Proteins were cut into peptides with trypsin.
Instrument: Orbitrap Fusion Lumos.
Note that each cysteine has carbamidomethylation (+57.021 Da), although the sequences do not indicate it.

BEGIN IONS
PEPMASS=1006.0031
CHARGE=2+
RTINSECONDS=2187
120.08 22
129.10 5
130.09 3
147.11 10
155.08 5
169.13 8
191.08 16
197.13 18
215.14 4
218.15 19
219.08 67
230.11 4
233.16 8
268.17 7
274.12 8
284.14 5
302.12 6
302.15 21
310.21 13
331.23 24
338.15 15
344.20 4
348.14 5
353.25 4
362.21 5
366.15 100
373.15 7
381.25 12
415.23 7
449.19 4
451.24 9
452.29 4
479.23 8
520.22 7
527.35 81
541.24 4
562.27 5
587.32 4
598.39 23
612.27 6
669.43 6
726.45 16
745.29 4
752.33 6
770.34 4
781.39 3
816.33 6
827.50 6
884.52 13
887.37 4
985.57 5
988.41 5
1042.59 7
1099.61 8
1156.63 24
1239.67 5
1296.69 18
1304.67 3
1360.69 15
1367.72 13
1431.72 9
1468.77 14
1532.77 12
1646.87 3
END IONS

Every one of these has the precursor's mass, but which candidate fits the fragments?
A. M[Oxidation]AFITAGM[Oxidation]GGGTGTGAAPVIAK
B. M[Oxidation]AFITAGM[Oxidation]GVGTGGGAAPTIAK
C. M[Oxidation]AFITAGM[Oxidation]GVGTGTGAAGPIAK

Answer A: M[Oxidation]AFITAGM[Oxidation]GGGTGTGAAPVIAK. Counting the matched b and y ions gives 19 for A, 11 for B and 11 for C.

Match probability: 99%
Fragment ions: {"120.08": "Imm-F", "129.10": "y1-H2O", "130.09": "y1-NH3", "147.11": "y1", "155.08": "b2-CH4SO", "169.13": "internal-PV-CO", "191.08": "a2", "197.13": "internal-PV", "215.14": "internal-IT", "218.15": "y2", "219.08": "b2", "230.11": "internal-TAG", "268.17": "internal-APV", "302.15": "b3-CH4SO", "310.21": "internal-PVI", "331.23": "y3", "338.15": "a3", "344.20": "internal-FIT-H2O", "348.14": "b3-H2O", "362.21": "internal-FIT", "366.15": "b3", "381.25": "internal-APVI", "415.23": "b4-CH4SO", "451.24": "a4", "479.23": "b4", "527.35": "y5", "562.27": "b5-H2O", "587.32": "b6-CH4SO", "598.39": "y6", "669.43": "y7", "726.45": "y8", "827.50": "y9", "884.52": "y10", "985.57": "y11", "1042.59": "y12", "1099.61": "y13", "1156.63": "y14", "1239.67": "y15-CH4SO", "1296.69": "y16-CH4SO", "1360.69": "y16", "1367.72": "y17-CH4SO", "1431.72": "y17", "1468.77": "y18-CH4SO", "1532.77": "y18"}